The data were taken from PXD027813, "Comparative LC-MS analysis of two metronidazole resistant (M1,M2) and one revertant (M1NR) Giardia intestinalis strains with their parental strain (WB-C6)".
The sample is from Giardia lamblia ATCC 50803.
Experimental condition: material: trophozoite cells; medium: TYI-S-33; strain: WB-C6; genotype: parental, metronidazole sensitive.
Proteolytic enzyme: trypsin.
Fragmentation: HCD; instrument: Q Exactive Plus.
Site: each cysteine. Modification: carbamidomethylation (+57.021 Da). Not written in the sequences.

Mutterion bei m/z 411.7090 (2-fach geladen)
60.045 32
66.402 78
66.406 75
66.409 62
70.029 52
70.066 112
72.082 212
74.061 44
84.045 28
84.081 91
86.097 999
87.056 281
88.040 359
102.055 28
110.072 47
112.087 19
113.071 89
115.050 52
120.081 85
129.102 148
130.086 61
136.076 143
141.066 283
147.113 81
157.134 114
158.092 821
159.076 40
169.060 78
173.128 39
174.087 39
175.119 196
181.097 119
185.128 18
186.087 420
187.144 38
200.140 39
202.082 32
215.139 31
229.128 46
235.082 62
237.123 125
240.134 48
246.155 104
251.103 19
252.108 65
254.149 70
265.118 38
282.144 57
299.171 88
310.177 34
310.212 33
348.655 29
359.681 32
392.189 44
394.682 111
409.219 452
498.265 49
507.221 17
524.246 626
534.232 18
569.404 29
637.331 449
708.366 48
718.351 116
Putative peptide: NAIDYAR (99%)
Chemical formula: C35H55N11O12
Calculated mass: 821.4032 Da
Mass error: +0.3 ppm
Bond coverage: 6 of 6
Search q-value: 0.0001
Protein: Ankyrin repeat protein 3 (GL50803_0012139, A8B9H1)
Precursor neutral mass: 821.403 Da
Explained peaks: 86.097 -> immonium L/I | 158.092 -> a2 | 524.246 -> y4 | 409.219 -> y3 | 637.331 -> y5 | 186.087 -> b2 | 88.040 -> immonium D | 87.056 -> a1 | 175.119 -> y1 | 136.076 -> immonium Y | 157.134 -> int. AI-CO | 246.155 -> y2 | 299.171 -> b3 | 169.060 -> b2-NH3 | 282.144 -> b3-NH3 | 708.366 -> y6 | 229.128 -> y2-NH3 | 392.189 -> y3-NH3 | 112.087 -> immonium R-NH3 | 185.128 -> int. AI | 507.221 -> y4-NH3